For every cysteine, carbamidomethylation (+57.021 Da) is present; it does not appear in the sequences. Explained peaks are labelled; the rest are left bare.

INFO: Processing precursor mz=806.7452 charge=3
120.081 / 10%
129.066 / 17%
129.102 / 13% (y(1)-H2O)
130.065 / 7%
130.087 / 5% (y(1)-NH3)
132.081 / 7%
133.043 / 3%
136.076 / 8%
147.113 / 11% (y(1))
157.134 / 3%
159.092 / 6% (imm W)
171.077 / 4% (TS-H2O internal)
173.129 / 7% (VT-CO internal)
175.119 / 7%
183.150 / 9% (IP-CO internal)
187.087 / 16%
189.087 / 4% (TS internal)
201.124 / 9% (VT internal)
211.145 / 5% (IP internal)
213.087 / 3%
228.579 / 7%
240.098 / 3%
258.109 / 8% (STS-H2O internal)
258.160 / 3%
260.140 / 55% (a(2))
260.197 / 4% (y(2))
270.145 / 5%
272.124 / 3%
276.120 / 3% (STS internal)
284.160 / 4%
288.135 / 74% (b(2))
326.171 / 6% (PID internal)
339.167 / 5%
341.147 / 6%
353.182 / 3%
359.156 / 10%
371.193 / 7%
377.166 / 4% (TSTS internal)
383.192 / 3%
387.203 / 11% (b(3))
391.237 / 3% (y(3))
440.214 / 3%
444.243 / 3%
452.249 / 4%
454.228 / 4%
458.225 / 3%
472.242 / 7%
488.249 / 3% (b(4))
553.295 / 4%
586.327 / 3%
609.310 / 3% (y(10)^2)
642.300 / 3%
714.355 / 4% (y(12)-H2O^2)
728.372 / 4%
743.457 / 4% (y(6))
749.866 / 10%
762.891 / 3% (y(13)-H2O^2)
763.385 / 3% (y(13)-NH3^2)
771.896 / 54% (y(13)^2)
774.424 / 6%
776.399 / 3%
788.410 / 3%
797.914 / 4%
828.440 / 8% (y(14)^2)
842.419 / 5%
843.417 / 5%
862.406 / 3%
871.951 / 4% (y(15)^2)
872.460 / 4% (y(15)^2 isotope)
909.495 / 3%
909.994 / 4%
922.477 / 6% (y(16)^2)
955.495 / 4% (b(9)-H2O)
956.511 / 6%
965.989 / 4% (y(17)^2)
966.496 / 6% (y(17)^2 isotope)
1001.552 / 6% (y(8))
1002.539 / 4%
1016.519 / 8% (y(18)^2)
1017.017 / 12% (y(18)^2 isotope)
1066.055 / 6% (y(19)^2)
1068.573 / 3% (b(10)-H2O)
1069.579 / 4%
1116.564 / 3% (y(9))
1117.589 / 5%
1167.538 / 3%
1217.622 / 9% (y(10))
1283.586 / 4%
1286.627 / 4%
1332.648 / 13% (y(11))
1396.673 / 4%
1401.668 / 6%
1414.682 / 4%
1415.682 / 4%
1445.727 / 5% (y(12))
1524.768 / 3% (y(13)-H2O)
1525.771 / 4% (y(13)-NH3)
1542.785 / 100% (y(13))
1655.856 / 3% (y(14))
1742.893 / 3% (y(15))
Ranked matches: {"TWVTSTSIPIDTDEERPVMLK": "99%"}
Theoretical neutral mass: 2417.2148 Da
Backbone bonds with an ion: 16 of 20
Source protein: Inositol 1,4,5-trisphosphate-gated calcium channel ITPR2 (ITPR2, Q14571)
Location: 396-416
Taxon: Homo sapiens
Measured neutral mass: 2417.214 Da

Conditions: The origin of the sample is Homo sapiens. Peptides were produced with trypsin as the protease. Acquisition: HCD on Orbitrap Exploris 480.